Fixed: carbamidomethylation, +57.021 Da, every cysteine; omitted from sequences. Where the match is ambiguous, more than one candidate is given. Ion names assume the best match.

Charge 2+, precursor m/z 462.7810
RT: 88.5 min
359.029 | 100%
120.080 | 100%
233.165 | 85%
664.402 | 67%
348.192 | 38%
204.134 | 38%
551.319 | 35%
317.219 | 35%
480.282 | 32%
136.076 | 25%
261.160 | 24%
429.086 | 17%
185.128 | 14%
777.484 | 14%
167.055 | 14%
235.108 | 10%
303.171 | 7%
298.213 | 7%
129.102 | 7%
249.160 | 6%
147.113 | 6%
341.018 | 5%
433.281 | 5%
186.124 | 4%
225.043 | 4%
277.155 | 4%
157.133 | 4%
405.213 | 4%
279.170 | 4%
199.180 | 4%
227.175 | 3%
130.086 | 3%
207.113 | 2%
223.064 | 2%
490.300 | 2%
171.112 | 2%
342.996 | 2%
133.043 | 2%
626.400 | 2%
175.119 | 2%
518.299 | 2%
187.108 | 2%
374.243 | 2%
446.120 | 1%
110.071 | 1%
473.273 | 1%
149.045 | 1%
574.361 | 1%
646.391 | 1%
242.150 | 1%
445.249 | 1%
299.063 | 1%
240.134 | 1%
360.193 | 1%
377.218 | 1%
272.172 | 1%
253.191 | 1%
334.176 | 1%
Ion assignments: immonium F (120.080), a2 (233.165), y6 (664.402), int. LAY (348.192), y2 (204.134), y5 (551.319), y3 (317.219), y4 (480.282), immonium Y (136.076), b2 (261.160), int. LA (185.128), y7 (777.484), int. AY (235.108), int. LLA (298.213), y1-18 (129.102), int. YL-28 (249.160), y1 (147.113), y2-18 (186.124), int. YL (277.155), int. LA-28 (157.133), int. AYLG (405.213), int. LL-28 (199.180), int. LL (227.175), y1-17 (130.086), int. AY-28 (207.113), int. LG (171.112), y2-17 (187.108), b3 (374.243), int. YLG (334.176)
Peptide: FLLAYLGK (0.99)
Molecular formula: C47H73N9O10
Error: -0.6 ppm
Explained intensity: 75%
Backbone bonds with an ion: 7 of 7
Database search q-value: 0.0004
Neutral mass: 923.547 Da
Stretches of unproven order: none

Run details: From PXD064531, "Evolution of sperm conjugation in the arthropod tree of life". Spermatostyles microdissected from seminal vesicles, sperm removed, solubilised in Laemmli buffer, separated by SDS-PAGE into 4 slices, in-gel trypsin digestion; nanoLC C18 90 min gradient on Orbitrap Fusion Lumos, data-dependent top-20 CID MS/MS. Recorded for this sample: organism: Cuerna striata; material: spermatostyles (pooled from several males); extract: SDS-PAGE gel slice, in-gel tryptic digest; fraction: gel slice 3. Proteolytic enzyme: trypsin. Measurements were performed with Orbitrap Fusion Lumos as the instrument.